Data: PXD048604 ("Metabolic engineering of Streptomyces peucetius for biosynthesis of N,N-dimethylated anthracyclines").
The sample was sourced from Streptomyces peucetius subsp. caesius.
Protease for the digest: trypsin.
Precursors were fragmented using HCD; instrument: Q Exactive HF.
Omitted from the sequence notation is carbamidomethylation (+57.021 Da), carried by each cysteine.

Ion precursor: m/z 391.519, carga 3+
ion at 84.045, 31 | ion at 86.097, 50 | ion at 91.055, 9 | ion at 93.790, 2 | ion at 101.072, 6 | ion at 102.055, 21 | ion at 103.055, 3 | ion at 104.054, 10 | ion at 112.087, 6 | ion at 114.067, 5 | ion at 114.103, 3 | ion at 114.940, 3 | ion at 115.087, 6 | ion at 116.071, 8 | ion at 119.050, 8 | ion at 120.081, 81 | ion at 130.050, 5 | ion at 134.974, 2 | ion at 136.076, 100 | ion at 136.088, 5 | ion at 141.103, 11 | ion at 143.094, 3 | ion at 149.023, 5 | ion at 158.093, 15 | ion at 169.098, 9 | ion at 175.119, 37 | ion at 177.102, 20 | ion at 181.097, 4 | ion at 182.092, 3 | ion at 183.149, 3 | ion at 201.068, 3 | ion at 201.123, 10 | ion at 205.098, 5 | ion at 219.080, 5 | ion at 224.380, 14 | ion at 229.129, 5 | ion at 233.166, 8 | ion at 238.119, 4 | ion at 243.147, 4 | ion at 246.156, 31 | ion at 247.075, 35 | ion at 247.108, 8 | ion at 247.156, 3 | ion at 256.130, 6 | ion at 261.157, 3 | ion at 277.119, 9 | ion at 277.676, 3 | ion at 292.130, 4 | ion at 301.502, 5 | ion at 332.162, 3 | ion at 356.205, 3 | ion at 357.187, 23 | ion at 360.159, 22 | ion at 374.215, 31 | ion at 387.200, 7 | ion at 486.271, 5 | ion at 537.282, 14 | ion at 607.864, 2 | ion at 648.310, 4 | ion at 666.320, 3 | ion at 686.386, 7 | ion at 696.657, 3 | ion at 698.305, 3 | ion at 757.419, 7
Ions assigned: y1+ 175.119; y2+ 246.156; y3+ 374.215; y4+ 537.282; y5+ 666.320; b2+ 247.075; b3+ 360.159; y1-NH3+ 158.093; y2-NH3+ 229.129; y3-H2O+ 356.205; y3-NH3+ 357.187; y5-H2O+ 648.310; a2+ 219.080; a3+ 332.162; FE internal 277.119; YQ internal 292.130; E-H2O immonium 84.045; L/I immonium 86.097; Q immonium 101.072; E immonium 102.055; M immonium 104.054; R-NH3 immonium 112.087; F immonium 120.081; Y immonium 136.076
Possible sequences: {"MDLFEYQAR": 0.99}
Chemical formula: C52H77N13O16S | Cleavages seen: 7 of 8 | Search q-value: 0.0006 | Protein match: Succinate--CoA ligase [ADP-forming] subunit beta (sucC, A0ABY6IA98) | Species: Streptomyces peucetius | Precursor neutral mass: 1171.535 Da